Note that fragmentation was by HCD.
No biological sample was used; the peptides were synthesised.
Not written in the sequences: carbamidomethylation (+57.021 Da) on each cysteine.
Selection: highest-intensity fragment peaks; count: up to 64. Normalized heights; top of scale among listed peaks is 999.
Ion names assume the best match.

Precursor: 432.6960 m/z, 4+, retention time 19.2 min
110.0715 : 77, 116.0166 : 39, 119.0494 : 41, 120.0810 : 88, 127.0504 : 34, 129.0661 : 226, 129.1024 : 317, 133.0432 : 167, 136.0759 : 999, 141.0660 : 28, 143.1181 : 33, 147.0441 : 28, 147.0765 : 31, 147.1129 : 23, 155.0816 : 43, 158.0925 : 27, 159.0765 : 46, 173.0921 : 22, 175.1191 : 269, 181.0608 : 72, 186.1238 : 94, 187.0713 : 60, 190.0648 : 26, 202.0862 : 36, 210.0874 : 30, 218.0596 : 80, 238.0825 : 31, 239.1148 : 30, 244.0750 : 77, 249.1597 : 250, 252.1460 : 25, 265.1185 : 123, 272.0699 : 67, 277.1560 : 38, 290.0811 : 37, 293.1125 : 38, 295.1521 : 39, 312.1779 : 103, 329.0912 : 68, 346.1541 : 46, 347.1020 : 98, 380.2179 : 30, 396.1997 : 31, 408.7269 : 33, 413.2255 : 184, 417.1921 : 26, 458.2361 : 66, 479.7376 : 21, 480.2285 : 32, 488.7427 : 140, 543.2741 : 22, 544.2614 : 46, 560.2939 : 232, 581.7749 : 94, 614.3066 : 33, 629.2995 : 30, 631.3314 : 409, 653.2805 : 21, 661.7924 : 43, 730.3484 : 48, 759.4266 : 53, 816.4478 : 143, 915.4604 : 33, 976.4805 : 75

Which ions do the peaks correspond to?
110.0715,Imm-H
120.0810,Imm-F
133.0432,Imm-C(cam)
136.0759,Imm-Y
158.0925,y1-17
159.0765,internal-GE-28
175.1191,y1
186.1238,internal-GK
187.0713,internal-GE
190.0648,internal-CG-28
218.0596,internal-CG
239.1148,internal-TH
249.1597,a2
265.1185,internal-YE-28
272.0699,internal-EC-18
277.1560,b2
290.0811,internal-EC
293.1125,internal-YE
295.1521,y2-17
312.1779,y2
329.0912,internal-ECG-18
346.1541,internal-CGK
347.1020,internal-ECG
380.2179,y6^2
396.1997,y3-17
408.7269,y7^2
413.2255,y3
417.1921,internal-CGKA
479.7376,y8-18^2
480.2285,y8-17^2
488.7427,y8^2
544.2614,y9-18^2
560.2939,y4
581.7749,y10^2
614.3066,y5-17
631.3314,y5
653.2805,y11-17^2
661.7924,y11^2
759.4266,y6
816.4478,y7
976.4805,y8

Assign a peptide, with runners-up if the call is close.
LYECGECGKAFTHR - 0.99